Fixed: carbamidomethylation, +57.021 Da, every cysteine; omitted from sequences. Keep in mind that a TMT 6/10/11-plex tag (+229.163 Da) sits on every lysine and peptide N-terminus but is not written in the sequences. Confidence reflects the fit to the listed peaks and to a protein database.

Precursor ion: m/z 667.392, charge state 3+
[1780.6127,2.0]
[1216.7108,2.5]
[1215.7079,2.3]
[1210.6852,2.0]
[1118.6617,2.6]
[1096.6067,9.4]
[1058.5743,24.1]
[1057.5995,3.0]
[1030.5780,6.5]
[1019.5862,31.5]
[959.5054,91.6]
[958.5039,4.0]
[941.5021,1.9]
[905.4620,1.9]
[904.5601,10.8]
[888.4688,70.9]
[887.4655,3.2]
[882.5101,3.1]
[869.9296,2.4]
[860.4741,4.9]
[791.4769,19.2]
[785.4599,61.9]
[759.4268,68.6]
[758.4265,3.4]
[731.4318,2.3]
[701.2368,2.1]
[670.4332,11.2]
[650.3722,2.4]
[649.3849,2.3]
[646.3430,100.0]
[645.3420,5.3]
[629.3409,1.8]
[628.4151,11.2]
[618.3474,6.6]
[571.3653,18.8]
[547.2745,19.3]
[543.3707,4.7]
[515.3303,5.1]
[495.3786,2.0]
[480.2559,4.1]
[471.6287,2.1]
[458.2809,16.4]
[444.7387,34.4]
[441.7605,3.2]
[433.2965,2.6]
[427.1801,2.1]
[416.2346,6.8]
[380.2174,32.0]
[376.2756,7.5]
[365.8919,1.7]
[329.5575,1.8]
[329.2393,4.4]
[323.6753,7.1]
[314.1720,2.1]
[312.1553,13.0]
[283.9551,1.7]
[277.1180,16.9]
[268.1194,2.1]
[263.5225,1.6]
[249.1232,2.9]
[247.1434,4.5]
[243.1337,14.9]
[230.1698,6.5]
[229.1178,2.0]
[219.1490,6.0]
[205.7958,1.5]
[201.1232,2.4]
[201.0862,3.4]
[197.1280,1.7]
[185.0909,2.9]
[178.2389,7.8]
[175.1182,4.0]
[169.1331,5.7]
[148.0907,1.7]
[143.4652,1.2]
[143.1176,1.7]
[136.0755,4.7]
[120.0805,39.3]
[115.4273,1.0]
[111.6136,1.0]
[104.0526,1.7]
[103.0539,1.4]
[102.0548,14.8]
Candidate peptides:
1. VEIVDPVDIYLNLLR, 0.99
Elemental formula: C90[13C]4H155N20[15N]O26 | Theoretical neutral mass: 1999.1557 Da | Bond coverage: 12 of 14 | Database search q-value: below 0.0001 | Source protein: Phosphoglucomutase 5 (PGM5, A0ABI7ZEQ0) | Residues: 191-205 | Neutral mass: 1999.154 Da | Stretches of unproven order: N12-L14
Peak assignments: 102.0548 [immonium E] | 136.0755 [immonium Y] | 175.1182 [y1] | 230.1698 [whole tag] | 312.1553 [int. VDP] | 329.2393 [b1] | 427.1801 [int. DPVD] | 458.2809 [b2] | 515.3303 [y4] | 543.3707 [a3] | 571.3653 [b3] | 628.4151 [y5] | 670.4332 [b4] | 785.4599 [b5] | 791.4769 [y6] | 882.5101 [b6] | 904.5601 [y7] | 1019.5862 [y8] | 1096.6067 [b8] | 1118.6617 [y9] | 1215.7079 [y10] | 1216.7108 [y10 13C]

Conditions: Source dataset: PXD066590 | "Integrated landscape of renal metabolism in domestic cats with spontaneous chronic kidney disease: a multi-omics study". Origin (species): Felis catus. Experimental condition: material: kidney medulla. Digestion: trypsin. What were the spectra measured on? Orbitrap Fusion Lumos.